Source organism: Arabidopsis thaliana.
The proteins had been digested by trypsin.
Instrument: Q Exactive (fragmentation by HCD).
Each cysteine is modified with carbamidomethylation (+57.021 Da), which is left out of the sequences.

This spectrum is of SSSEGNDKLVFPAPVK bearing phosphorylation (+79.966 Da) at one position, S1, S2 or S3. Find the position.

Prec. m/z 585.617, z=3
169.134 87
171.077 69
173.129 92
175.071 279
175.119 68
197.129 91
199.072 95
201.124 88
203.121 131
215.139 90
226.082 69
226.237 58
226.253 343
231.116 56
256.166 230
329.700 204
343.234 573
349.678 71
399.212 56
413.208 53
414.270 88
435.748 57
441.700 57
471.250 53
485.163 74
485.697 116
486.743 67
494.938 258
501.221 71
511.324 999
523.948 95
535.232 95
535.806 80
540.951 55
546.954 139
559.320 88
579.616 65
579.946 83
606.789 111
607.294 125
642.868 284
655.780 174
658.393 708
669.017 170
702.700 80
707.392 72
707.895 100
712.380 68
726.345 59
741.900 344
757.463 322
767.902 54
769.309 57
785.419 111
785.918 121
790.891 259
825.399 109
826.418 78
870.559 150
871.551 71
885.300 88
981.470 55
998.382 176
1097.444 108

The modification is on S3: SSS(ph)EGNDKLVFPAPVK. The assignment to S3 agrees with b2+ at 175.071 and y14++ at 790.891, while the assignment to S2 does not. The signal assigned to b2+ at 175.071 and y14++ at 790.891 is compatible with S3 and not with S1.

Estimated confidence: 99%
Peak assignments: int. PV-CO at 169.134, b2+ at 175.071, int. PV at 197.129, y5++ at 256.166, y6++ at 329.700, y3+ at 343.234, y4+ at 414.270, y5+ at 511.324, precursor-H2O+++ at 579.616, precursor-NH3+++ at 579.946, y12++ at 642.868, y6+ at 658.393, y13++ at 707.392, y13++ isotope at 707.895, y14-H3PO4++ at 741.900, y7+ at 757.463, y15-H3PO4++ at 785.419, y15-H3PO4++ isotope at 785.918, y14++ at 790.891, y15-H2O++ at 825.399, b8+ at 885.300, b9+ at 998.382, b10+ at 1097.444